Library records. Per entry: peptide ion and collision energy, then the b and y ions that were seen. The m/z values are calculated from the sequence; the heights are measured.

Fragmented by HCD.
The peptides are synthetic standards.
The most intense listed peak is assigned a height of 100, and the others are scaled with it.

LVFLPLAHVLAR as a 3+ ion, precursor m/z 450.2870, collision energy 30
175.119 3 y1
213.160 9 b2
246.156 1 y2
298.187 4 y5 2+
333.706 7 y6 2+
359.240 4 y3
360.228 2 b3
390.248 6 y7 2+
438.774 100 y8 2+
458.309 7 y4
495.316 4 y9 2+
495.810 2 b9 2+
568.851 2 y10 2+
595.367 14 y5
666.405 21 y6
779.489 10 y7
876.541 37 y8

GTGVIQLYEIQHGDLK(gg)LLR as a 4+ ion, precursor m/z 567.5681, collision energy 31
159.076 23 b2
175.119 10 y1
216.098 3 b3
288.203 8 y2
315.166 16 b4
322.216 2 y4 2+
378.758 4 y5 2+
401.287 14 y3
428.250 8 b5
533.312 24 y8 2+
533.626 10 y12 3+
556.309 8 b6
571.321 3 y13 3+
597.341 9 y9 2+
614.007 5 y14 3+
643.425 5 y4
651.702 8 y15 3+
653.883 40 y10 2+
669.393 5 b7
718.404 73 y11 2+
756.378 1 b14 2+
756.509 4 y5
799.936 100 y12 2+
832.456 1 b8
856.478 78 y13 2+
871.536 3 y6
920.507 24 y14 2+
928.557 17 y7
977.049 9 y15 2+
1065.616 11 y8
1193.675 3 y9

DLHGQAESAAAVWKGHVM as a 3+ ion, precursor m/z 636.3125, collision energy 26
150.058 14 y1
249.127 29 y2
366.177 43 b3
379.194 14 y6 2+
428.729 29 y7 2+
443.207 14 y4
455.207 29 b9 2+
464.247 29 y8 2+
490.725 57 b10 2+
499.766 14 y9 2+
526.244 29 b11 2+
571.302 29 y5
757.381 86 y6
771.380 71 y15 2+
829.905 100 b16 2+
856.450 29 y7
909.406 29 b9
927.487 29 y8
980.443 14 b10
1051.480 29 b11

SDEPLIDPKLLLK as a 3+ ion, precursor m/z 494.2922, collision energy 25
147.113 4 y1
203.066 38 b2
260.197 2 y2
332.109 12 b3
356.260 46 y6 2+
413.773 5 y7 2+
470.315 5 y8 2+
486.365 2 y4
526.858 9 y9 2+
542.246 2 b5
575.384 100 y10 2+
639.905 17 y11 2+
655.330 1 b6
697.419 10 y12 2+
711.513 10 y6
770.357 1 b7
826.540 6 y7
939.624 6 y8
1052.708 1 y9

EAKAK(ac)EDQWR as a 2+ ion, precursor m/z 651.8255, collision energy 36
175.119 18 y1
201.087 2 b2
329.182 2 b3
361.198 9 y2
400.219 10 b4
452.220 2 y6 2+
489.257 42 y3
551.786 26 y8 2+
570.325 2 b5
587.304 8 y9 2+
604.284 22 y4
733.326 39 y5
903.432 60 y6
974.469 100 y7
1102.564 12 y8

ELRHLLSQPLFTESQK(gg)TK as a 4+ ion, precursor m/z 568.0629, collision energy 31
147.113 4 y1
248.160 8 y2
325.193 6 b5 2+
326.522 2 b8 3+
353.198 4 y5 2+
358.873 2 b9 3+
381.735 8 b6 2+
399.235 2 b3
425.251 5 b7 2+
468.243 4 y7 2+
479.273 4 b12 3+
489.280 100 b8 2+
490.298 27 y3
536.294 8 b4
537.806 24 b9 2+
541.777 3 y8 2+
594.348 38 b10 2+
618.357 11 y4
646.846 6 y10 2+
649.378 8 b5
667.883 13 b11 2+
705.389 38 y5
718.406 4 b12 2+
762.462 6 b6
782.928 2 b13 2+
834.432 18 y6
849.494 3 b7
890.473 1 b15 2+
935.479 22 y7
977.553 16 b8
1082.548 12 y8
1187.690 2 b10
1292.684 1 y10